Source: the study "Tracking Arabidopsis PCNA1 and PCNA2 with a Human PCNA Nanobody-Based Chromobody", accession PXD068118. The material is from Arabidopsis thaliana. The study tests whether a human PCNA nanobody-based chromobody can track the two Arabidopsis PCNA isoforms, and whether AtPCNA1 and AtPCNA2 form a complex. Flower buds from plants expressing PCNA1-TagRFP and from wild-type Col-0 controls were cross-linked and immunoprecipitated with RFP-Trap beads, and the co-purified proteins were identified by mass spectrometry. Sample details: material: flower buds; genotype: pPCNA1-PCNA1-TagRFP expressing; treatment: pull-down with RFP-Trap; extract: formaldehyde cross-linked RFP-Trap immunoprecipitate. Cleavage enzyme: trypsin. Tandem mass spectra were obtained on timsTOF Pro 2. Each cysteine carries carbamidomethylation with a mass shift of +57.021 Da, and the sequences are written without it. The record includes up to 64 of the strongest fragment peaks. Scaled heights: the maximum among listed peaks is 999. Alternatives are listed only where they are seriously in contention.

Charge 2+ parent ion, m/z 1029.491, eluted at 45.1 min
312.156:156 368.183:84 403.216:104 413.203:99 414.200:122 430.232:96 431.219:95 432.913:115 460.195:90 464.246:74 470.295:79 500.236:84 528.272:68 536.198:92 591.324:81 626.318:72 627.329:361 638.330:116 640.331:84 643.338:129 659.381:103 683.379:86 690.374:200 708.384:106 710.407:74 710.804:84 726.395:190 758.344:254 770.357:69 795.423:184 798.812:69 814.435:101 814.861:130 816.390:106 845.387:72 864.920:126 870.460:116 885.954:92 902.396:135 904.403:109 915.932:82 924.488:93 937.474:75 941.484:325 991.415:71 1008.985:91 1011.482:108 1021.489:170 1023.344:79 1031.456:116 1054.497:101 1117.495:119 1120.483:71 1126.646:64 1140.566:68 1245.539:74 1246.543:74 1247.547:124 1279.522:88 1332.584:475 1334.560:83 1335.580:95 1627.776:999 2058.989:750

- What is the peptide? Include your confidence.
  {"DLTTPVVSGASQGSGEYFSR": "99%"}

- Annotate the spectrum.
  - 312.156: b3-H2O
- 413.203: b4-H2O
- 431.219: b4
- 528.272: b5
- 627.329: b6
- 708.384: b7-H2O
- 726.395: b7
- 758.344: y6
- 795.423: b8-H2O
- 845.387: y7
- 864.920: y17²⁺
- 870.460: b9
- 902.396: y8
- 941.484: b10
- 1117.495: y10
- 1245.539: y12
- 1246.543: y12+i
- 1332.584: y13
- 1627.776: y16

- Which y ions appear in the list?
  y6, y7, y8, y10, y12, y13, y16 and y17.

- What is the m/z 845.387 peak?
  m/z 845.387 is identified as y7, representing the last 7 residues (SGEYFSR), charge 1+.